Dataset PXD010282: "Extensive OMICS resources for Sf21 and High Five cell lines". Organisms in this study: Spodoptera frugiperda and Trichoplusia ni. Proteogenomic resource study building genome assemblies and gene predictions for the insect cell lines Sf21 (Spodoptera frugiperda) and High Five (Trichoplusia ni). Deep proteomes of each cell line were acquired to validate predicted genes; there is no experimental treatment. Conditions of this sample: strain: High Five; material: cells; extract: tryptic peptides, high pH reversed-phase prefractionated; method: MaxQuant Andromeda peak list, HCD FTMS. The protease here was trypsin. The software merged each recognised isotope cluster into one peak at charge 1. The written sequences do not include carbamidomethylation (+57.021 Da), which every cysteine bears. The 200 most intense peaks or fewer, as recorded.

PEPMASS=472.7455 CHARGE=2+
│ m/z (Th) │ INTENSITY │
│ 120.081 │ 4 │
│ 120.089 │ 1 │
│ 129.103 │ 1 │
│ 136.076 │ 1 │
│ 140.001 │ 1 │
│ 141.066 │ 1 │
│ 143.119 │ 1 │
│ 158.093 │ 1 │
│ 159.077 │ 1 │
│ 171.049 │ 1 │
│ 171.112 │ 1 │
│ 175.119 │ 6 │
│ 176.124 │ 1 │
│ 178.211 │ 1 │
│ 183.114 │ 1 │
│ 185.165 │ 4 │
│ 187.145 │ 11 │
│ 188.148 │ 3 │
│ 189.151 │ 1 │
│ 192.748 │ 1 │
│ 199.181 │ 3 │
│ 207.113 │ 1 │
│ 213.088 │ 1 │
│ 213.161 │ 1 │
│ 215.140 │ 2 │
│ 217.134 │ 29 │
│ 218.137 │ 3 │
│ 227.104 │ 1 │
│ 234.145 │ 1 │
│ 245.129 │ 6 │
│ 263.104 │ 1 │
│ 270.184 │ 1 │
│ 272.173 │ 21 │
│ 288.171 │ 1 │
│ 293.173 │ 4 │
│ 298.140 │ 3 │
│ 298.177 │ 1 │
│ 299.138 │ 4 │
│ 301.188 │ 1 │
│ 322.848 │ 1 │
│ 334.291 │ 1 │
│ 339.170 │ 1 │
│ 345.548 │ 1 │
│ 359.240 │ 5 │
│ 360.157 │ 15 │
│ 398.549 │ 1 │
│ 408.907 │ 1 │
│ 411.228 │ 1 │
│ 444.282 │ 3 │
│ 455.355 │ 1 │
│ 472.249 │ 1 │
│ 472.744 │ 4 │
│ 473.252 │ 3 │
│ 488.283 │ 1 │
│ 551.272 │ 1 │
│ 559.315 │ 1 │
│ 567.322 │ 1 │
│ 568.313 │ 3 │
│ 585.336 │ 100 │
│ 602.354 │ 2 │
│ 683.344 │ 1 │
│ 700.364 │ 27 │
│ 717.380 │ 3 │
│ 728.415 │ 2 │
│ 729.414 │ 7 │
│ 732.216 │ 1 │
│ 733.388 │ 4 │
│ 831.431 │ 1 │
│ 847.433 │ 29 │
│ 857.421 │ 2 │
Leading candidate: PFDPEAIR
Confidence: 0.99
Other candidates: nothing close
Modifications: none
Molecular formula: C43H65N11O13
Theoretical neutral mass: 943.4763 Da
Share of listed intensity explained: 71%
Bond coverage: 6 of 7
Precursor neutral mass: 943.476 Da
Peak identities: 120.081 imm(F), 158.093 y1-NH3, 175.119 y1, 176.124 y1 M+1, 213.088 DP internal, 217.134 a2, 218.137 a2 M+1, 227.104 PE internal, 245.129 b2, 263.104 FD internal, 293.173 y5++, 298.140 PEA internal, 359.240 y3, 360.157 b3, 411.228 PEAI internal, 472.744 parent++, 488.283 y4, 567.322 y5-H2O, 568.313 y5-NH3, 585.336 y5, 683.344 y6-NH3, 700.364 y6, 847.433 y7